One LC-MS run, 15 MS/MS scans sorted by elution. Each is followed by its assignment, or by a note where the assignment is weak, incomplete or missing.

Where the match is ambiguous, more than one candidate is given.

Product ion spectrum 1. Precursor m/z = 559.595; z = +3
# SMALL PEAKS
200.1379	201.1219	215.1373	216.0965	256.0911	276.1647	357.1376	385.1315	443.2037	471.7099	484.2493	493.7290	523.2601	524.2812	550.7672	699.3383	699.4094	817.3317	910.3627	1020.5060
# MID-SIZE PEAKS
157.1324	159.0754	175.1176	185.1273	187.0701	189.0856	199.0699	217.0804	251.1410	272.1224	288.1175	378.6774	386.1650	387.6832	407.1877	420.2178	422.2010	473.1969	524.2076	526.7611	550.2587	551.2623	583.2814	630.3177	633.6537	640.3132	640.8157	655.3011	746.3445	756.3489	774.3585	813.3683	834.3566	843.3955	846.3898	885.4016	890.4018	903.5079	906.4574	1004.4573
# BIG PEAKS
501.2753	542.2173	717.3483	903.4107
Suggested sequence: [+57.0215]-VDNSSLTGESEPQTR
Assignment confidence: 70%
Alternatives: another sequence or form (30%)
Measured neutral mass: 1675.763 Da
Ion assignments: y4+ (501.2753), y6+ (717.3483), y8+ (903.4107), b5-H2O+ (542.2173), y4++ (251.1410), b6-H2O+ (655.3011), y5+ (630.3177), b3+ (386.1650), b4+ (473.1969), b2+ (272.1224), int(GE) (187.0701), y7+ (846.3898), b7+ (774.3585), y9+ (1004.4573), b8-H2O+ (813.3683), int(ES) (217.0804), b7-H2O+ (756.3489), y1+ (175.1176), int(ES-H2O) (199.0699), int(ES-CO) (189.0856), int(TG) (159.0754), y8-H2O+ (885.4016), int(TGE) (288.1175), y2+ (276.1647), y4-NH3+ (484.2493), y9-H2O++ (493.7290), int(SL) (201.1219), y8-H2O++ (443.2037), int(LT) (215.1373), y6-H2O+ (699.3383)

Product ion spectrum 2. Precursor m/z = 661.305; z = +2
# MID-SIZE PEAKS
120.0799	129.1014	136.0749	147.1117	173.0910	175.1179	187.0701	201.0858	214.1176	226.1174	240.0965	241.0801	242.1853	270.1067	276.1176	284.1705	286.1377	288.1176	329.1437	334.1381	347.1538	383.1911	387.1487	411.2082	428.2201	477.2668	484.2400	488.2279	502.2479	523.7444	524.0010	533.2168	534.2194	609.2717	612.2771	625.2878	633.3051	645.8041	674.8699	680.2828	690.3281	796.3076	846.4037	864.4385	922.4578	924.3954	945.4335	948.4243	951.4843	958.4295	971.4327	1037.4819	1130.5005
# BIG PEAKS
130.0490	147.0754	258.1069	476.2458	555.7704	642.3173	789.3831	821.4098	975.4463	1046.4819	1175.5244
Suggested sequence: not identified
Measured neutral mass: 1320.595 Da

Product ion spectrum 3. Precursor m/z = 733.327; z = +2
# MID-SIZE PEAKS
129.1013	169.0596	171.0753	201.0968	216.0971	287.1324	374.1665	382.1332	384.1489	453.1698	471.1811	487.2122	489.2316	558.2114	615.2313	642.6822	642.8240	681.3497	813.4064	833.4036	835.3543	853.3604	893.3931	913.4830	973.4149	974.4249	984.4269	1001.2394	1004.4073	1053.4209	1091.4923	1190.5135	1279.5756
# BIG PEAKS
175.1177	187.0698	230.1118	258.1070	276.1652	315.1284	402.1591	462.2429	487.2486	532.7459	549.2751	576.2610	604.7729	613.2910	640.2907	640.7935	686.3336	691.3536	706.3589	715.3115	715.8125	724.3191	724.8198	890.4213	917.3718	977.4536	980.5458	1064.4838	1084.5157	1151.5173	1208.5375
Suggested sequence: [+27.9949]-SAAGSSSGFHSWTR
Assignment confidence: 90%
Protein match: Neurofilament heavy polypeptide (NEFH, P12036)
Organism: Homo sapiens
Measured neutral mass: 1464.639 Da
Ion assignments: b3+ (258.1070), y11+ (1208.5375), y9+ (1064.4838), p-H2O++ 13C (724.8198), b4+ (315.1284), y7+ (890.4213), p-H2O++ (724.3191), y8+ (977.4536), y5+ (686.3336), y4+ (549.2751), b2+ (187.0698), y10+ (1151.5173), y12++ 13C (640.7935), y11++ (604.7729), y12++ (640.2907), y1+ (175.1177), y9++ (532.7459), y3+ (462.2429), b10+ (917.3718), a3+ (230.1118), b5+ (402.1591), y2+ (276.1652), y10++ (576.2610), b6-H2O+ (471.1811), b2-H2O+ (169.0596), b11+ (1004.4073), y8++ (489.2316), y6+ (833.4036), b5-H2O+ (384.1489), b7-H2O+ (558.2114), int(AGS) (216.0971), b8-H2O+ (615.2313), a5+ (374.1665), a4+ (287.1324), y12+ (1279.5756)

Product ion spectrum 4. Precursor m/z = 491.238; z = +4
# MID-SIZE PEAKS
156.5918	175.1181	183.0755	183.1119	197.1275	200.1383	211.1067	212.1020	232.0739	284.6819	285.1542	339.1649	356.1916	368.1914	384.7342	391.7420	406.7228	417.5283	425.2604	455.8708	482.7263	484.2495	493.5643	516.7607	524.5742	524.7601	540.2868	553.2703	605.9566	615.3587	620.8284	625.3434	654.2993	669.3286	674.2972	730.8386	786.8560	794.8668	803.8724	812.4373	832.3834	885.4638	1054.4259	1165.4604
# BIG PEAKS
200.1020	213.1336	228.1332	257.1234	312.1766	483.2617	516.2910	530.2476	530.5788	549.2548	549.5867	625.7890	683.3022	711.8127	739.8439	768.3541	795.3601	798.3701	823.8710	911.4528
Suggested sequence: [+57.0215]-AQVQLDSDHLEEDIHR
Assignment confidence: 50%
Alternatives: another sequence or form (50%)
Measured neutral mass: 1960.923 Da
Ion assignments: y12++ (739.8439), y11++ (683.3022), b2+ (257.1234), y13-NH3++ (795.3601), int(QV) (228.1332), y6+ (798.3701), y2+ (312.1766), y10++ (625.7890), y3++ (213.1336), y7+ (911.4528), y3+ (425.2604), y1+ (175.1181), y8++ (524.7601), b3-NH3+ (339.1649), y5+ (669.3286), y13++ (803.8724), b3+ (356.1916), y4+ (540.2868), y12-H2O++ (730.8386), y11-H2O++ (674.2972), b4+ (484.2495), y13-H2O++ (794.8668), y11+++ (455.8708), int(QV-CO) (200.1383), y12+++ (493.5643), y10+++ (417.5283), y2++ (156.5918)

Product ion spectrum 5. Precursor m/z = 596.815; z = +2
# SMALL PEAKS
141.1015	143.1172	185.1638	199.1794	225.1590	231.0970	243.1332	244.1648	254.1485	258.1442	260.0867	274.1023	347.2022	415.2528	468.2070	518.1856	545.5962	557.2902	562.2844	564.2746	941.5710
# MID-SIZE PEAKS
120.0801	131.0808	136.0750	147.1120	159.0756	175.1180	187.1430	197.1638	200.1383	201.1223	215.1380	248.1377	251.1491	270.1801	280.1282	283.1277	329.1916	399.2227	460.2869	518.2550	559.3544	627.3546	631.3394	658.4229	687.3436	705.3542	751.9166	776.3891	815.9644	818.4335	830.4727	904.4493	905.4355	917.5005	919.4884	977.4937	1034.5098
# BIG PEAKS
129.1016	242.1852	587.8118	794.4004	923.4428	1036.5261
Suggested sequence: [+57.0215]-VLEYLNQEK
Assignment confidence: 80%
Alternatives: another sequence or form (20%)
Measured neutral mass: 1191.615 Da
Ion assignments: y7+ (923.4428), a1+ (129.1016), a2+ (242.1852), y8+ (1036.5261), y6+ (794.4004), p-H2O++ (587.8118), b2+ (270.1801), y5+ (631.3394), b3+ (399.2227), y7-H2O+ (905.4355), int(LE-CO) (215.1380), y4+ (518.2550), immonium Y (136.0750), y6-H2O+ (776.3891), y1+ (147.1120), b4+ (562.2844), int(LE) (243.1332), y2-H2O+ (258.1442)

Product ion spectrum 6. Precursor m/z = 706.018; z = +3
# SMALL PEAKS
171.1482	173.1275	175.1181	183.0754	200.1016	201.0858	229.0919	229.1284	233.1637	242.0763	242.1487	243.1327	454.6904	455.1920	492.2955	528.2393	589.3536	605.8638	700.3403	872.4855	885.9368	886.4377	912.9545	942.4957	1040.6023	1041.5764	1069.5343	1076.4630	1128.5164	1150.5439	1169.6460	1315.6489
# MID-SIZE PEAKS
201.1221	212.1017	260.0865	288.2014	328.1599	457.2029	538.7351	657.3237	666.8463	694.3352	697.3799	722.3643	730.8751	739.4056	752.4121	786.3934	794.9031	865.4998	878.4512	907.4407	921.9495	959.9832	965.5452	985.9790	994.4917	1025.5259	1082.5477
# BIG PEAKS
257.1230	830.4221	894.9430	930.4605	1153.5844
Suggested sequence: [+57.0215]-AQAEAQQPTFDALRDELR
Assignment confidence: 85%
Alternatives: another sequence or form (15%)
Protein match: Plectin (PLEC, Q15149)
Organism: Homo sapiens
Measured neutral mass: 2115.032 Da
Ion assignments: y16++ (930.4605), y15++ (894.9430), y14++ (830.4221), b2+ (257.1230), y11++ (666.8463), y13++ (794.9031), y17-NH3++ (985.9790), b3+ (328.1599), y12++ (730.8751), y16-NH3++ (921.9495), y17++ (994.4917), y2+ (288.2014), y13-NH3++ (786.3934), y12-NH3++ (722.3643), b4+ (457.2029), y15-NH3++ (886.4377), y7+ (872.4855), int(AE-H2O) (183.0754), y1+ (175.1181), int(EL) (243.1327), b5+ (528.2393), int(AE) (201.0858), a2+ (229.1284), y11-NH3+ (1315.6489), y15-H2O++ (885.9368), p-NH3+++ (700.3403), int(QA) (200.1016)

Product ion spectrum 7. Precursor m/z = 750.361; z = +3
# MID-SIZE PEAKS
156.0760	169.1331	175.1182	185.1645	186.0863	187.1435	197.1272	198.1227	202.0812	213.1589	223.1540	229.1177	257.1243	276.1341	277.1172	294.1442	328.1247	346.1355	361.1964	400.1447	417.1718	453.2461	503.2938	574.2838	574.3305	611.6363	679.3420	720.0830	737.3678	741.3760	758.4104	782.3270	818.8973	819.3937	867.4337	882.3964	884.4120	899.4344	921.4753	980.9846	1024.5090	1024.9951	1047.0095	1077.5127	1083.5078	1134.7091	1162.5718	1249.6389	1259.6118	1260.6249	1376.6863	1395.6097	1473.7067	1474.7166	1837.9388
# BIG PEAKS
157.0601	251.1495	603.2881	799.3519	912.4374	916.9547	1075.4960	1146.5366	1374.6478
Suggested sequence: [+57.0215]-GSSGAPVYVDLAYIPNHC[+57.0215]SGK
Assignment confidence: 65%
Alternatives: another sequence or form (35%)
Measured neutral mass: 2248.061 Da
Ion assignments: y7+ (799.3519), y16++ (916.9547), y9+ (1075.4960), y8+ (912.4374), y12+ (1374.6478), y10+ (1146.5366), y19++ (1024.5090), y11+ 13C (1260.6249), b4+ (346.1355), b4-H2O+ (328.1247), y18++ (980.9846), b2+ (202.0812), y11+ (1259.6118), int(PVYVD) (574.2838), y14++ 13C (819.3937), int(PV-CO) (169.1331), y13+ 13C (1474.7166), int(PV) (197.1272), b5+ (417.1718), y13+ (1473.7067), y13++ (737.3678), y14++ (818.8973), int(DL) (229.1177), y7-NH3+ (782.3270)

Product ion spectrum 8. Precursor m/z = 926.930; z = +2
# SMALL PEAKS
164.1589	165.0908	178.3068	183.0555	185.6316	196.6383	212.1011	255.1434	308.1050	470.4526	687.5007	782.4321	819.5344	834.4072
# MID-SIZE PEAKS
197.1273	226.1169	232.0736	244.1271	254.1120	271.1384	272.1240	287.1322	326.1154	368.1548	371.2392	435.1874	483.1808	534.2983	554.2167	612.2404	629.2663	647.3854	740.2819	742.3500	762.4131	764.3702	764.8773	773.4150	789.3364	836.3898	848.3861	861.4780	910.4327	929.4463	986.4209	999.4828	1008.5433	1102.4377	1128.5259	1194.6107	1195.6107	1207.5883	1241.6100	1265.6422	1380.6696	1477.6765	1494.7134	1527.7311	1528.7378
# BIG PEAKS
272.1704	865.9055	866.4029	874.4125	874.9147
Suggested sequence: AYHEQLSVAEITNAC[+57.0215]F
Assignment confidence: 90%
Measured neutral mass: 1851.845 Da
Ion assignments: b10+ (1128.5259), y2+ (326.1154), b6+ (742.3500), b11+ (1241.6100), b9+ (999.4828), b14+ 13C (1528.7378), b8-H2O+ (910.4327), b14++ 13C (764.8773), b14+ (1527.7311), y5+ (612.2404), b14++ (764.3702), b5+ (629.2663), y2-H2O+ (308.1050)

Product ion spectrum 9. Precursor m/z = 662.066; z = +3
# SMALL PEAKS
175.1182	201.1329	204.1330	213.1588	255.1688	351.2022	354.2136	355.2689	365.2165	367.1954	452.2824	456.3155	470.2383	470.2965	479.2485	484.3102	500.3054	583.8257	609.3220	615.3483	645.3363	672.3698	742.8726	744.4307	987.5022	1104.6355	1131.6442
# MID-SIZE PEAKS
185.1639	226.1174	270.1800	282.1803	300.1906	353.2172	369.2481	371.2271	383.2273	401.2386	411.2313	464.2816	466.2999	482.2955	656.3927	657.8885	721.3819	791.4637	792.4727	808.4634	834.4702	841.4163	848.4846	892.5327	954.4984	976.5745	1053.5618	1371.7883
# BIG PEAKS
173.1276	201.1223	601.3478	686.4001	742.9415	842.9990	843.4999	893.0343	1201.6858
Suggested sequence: SLVTVLGIPQK[+57.0215]PIITGYK
Assignment confidence: 45%
Alternatives: SLVTVLGIPQKPIITGYK[+57.0215] (25%); another sequence or form (30%)
The site of the modification is ambiguous.
Measured neutral mass: 1983.176 Da
Ion assignments for the leading candidate: y10++ (601.3478), y10+ (1201.6858), a2+ (173.1276), b2+ (201.1223), y13++ (742.9415), y15++ 13C (843.4999), y15++ (842.9990), y12++ (686.4001), y16++ 13C (893.0343), y14++ (792.4727), y16++ (892.5327), b4-H2O+ (383.2273), b5-H2O+ (482.2955), b3+ (300.1906), int(VLG) (270.1800), y7+ (791.4637), int(TVLG) (371.2271), b4+ (401.2386), y11++ (657.8885), b3-H2O+ (282.1803), int(PQ) (226.1174), y8+ (976.5745), int(PQK[+57.0215]) (411.2313), y12+ (1371.7883), p-NH3+++ (656.3927), int(LV-CO) (185.1639), y3+ (367.1954), b5+ (500.3054), int(LV) (213.1588), y9+ (1104.6355)

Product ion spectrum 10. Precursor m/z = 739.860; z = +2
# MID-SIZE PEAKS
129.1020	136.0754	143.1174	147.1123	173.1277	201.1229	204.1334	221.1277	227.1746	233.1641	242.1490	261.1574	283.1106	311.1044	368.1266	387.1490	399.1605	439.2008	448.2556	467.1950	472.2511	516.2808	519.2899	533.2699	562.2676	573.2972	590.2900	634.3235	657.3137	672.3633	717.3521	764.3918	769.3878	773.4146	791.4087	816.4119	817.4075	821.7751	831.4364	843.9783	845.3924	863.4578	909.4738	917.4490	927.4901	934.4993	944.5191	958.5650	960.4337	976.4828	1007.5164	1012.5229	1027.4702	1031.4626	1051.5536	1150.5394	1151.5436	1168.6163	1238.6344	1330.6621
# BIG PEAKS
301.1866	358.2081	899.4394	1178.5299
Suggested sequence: M[+15.9949]YGVLPWN[-17.0265]AFPGK
Assignment confidence: 70%
Alternatives: another sequence or form (30%)
Measured neutral mass: 1477.705 Da
Ion assignments: y3+ (301.1866), y8+ (899.4394), b10+ (1178.5299), b9+ (1031.4626), b8+ (960.4337), y11+ (1168.6163), b4+ (467.1950), y9+ (1012.5229), a2+ (283.1106), b5-H2O+ (562.2676), y1+ (147.1123), b3+ (368.1266), immonium Y (136.0754), y1-H2O+ (129.1020), a4+ (439.2008), y5+ (519.2899), y4+ (448.2556), a10+ 13C (1151.5436), a10+ (1150.5394), b7-H2O+ (845.3924), y2+ (204.1334), b5-CH4SO+ (516.2808), b2+ (311.1044)

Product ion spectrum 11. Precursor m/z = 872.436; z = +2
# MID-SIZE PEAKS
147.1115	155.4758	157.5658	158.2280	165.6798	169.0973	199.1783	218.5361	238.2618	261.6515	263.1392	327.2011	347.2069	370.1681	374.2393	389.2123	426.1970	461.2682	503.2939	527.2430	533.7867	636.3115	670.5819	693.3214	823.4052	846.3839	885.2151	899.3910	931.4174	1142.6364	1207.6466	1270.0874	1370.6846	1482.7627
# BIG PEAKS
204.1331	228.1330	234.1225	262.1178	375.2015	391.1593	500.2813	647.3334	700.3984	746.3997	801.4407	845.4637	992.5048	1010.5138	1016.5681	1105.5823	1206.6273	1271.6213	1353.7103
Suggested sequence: [+57.0215]-GFEFTLM[+15.9949]VVGESGLGK
Assignment confidence: 65%
Alternatives: another sequence or form (35%)
Measured neutral mass: 1742.857 Da
Ion assignments: a2+ (234.1225), b3+ (391.1593), y7+ (647.3334), y10+ (992.5048), b2+ (262.1178), y8+ (746.3997), y9+ (845.4637), y12+ (1206.6273), int(GLG) (228.1330), y2+ (204.1331), y13+ (1353.7103), y11+ (1105.5823), b7+ (899.3910), y14+ (1482.7627), y12-CH4SO+ (1142.6364), y4+ (374.2393), y5+ (461.2682), y1+ (147.1115)

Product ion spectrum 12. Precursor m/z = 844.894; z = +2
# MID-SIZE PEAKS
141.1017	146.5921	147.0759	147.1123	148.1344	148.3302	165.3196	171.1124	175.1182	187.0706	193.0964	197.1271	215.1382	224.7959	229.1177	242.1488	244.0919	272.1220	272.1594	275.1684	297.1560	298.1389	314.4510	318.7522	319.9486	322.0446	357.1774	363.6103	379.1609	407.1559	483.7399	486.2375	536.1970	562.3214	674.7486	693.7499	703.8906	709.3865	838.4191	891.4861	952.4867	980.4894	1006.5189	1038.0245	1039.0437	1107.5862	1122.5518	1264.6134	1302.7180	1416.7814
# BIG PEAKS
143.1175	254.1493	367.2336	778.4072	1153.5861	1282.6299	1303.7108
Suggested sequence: DAGYEFDICLTSVQK
Assignment confidence: 99%
Protein match: Probable phosphoglycerate mutase 4 (PGAM4, Q8N0Y7)
Organism: Homo sapiens
Measured neutral mass: 1687.773 Da
Ion assignments: y7+ (778.4072), y10+ (1153.5861), y11+ (1282.6299), y9+ (1006.5189), b4+ (407.1559), b3+ (244.0919), y8+ (891.4861), a4+ (379.1609), y1+ (147.1123), b2+ (187.0706), b5+ (536.1970), y11-H2O+ (1264.6134), y2+ (275.1684), y5+ (562.3214)

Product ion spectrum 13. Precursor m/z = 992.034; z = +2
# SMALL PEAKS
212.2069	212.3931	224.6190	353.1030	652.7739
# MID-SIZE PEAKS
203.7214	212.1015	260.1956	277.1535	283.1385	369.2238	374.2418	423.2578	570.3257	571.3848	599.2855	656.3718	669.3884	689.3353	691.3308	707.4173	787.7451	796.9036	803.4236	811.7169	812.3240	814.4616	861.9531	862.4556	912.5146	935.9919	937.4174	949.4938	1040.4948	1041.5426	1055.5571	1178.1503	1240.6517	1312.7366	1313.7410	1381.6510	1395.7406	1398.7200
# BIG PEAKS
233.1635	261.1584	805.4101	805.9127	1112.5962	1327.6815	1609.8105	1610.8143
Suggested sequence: FLIPNASQAESK[+27.9949]VFYLK
Assignment confidence: 85%
Alternatives: another sequence or form (15%)
Protein match: 14-3-3 protein zeta/delta (YWHAZ, P63104)
Organism: Homo sapiens
Measured neutral mass: 1982.053 Da
Ion assignments: y14++ 13C (805.9127), y14++ (805.4101), y14+ 13C (1610.8143), b2+ (261.1584), y14+ (1609.8105), y9+ (1112.5962), y11+ (1327.6815), a2+ (233.1635), int(PN) (212.1015), y15++ 13C (862.4556), y12+ (1398.7200), y14-NH3++ (796.9036), y4+ (570.3257), int(PNA) (283.1385), y3+ (423.2578), y10+ (1240.6517), y15++ (861.9531), y7+ (912.5146), y2+ (260.1956), b3+ (374.2418), int(YL) (277.1535), y5+ (669.3884), b6+ (656.3718)

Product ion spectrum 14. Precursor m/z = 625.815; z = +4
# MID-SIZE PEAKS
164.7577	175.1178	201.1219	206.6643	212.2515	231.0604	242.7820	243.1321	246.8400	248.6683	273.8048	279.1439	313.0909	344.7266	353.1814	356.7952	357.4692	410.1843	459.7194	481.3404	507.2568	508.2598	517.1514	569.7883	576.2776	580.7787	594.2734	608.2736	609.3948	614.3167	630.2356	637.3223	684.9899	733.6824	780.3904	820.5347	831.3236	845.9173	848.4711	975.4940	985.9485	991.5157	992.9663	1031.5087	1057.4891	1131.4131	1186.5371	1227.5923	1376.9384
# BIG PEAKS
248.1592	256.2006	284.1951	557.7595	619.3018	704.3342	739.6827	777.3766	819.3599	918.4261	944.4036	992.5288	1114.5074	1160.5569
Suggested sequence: [+57.0215]-LLFGHSTEGDILELVDGHFDTK
Assignment confidence: 35%
Alternatives: another sequence or form (65%)
Measured neutral mass: 2499.231 Da
Ion assignments: a2+ (256.2006), y2+ (248.1592), y8+ (918.4261), y7+ (819.3599), y20+++ (739.6827), b10+ (1114.5074), y6+ (704.3342), b10++ (557.7595), y21+++ (777.3766), y10+ (1160.5569), b2+ (284.1951), y9+ (1031.5087), b11+ (1227.5923), int(LE) (243.1321), y9-H2O++ (507.2568), y11++ (637.3223), y7++ (410.1843), y10++ (580.7787), y8++ (459.7194)

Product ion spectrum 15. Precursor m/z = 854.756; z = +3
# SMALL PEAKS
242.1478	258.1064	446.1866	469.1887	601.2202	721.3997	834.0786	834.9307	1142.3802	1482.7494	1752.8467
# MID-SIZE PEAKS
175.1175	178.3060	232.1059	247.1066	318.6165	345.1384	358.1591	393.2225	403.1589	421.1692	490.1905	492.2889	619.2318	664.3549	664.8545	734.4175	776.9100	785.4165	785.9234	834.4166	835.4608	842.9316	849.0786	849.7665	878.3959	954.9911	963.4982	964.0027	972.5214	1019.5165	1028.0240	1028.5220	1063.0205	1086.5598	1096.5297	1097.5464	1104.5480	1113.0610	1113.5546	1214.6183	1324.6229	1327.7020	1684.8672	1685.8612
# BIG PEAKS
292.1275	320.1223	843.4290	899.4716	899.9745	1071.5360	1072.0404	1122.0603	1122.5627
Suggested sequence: [+57.0215]-DFTSEQIDEILQNHTEIVFAR
Assignment confidence: 65%
Alternatives: D[+57.0215]FTSEQIDEILQNHTEIVFAR (10%); another sequence or form (25%)
The site of the modification is ambiguous.
Measured neutral mass: 2561.246 Da
Ion assignments for the leading candidate: a2+ (292.1275), y19++ 13C (1122.5627), y18++ 13C (1072.0404), b2+ (320.1223), y14++ 13C (843.4290), y18++ (1071.5360), y15++ 13C (899.9745), y19++ (1122.0603), y15++ (899.4716), y11+ (1327.7020), y10+ (1214.6183), y14++ (842.9316), b3+ (421.1692), y17++ 13C (1028.5220), y16-NH3++ (954.9911), y9+ (1086.5598), y11++ 13C (664.8545), y8+ (972.5214), y19-NH3++ (1113.5546), p-NH3+++ (849.0786), y3+ (393.2225), y7+ (835.4608), b4-H2O+ (490.1905), y14+ 13C (1685.8612), y1+ (175.1175), b3-H2O+ (403.1589), y16++ (963.4982), y11++ (664.3549), y14-NH3++ (834.4166), y17++ (1028.0240), y17-NH3++ (1019.5165), y18-NH3++ (1063.0205), y13-NH3++ (776.9100), y13++ 13C (785.9234), y14+ (1684.8672), y4+ (492.2889), y6+ (734.4175), y13++ (785.4165), int(SEQ) (345.1384), y19-H2O++ (1113.0610), b5-H2O+ (619.2318), int(IDE) (358.1591), int(TSEQ) (446.1866), int(QI) (242.1478), int(EQ) (258.1064)

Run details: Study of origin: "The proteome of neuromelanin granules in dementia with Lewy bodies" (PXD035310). The sample was sourced from Homo sapiens. Peptides were generated by digestion with trypsin. Precursors were fragmented using HCD; instrument: Orbitrap Fusion Lumos.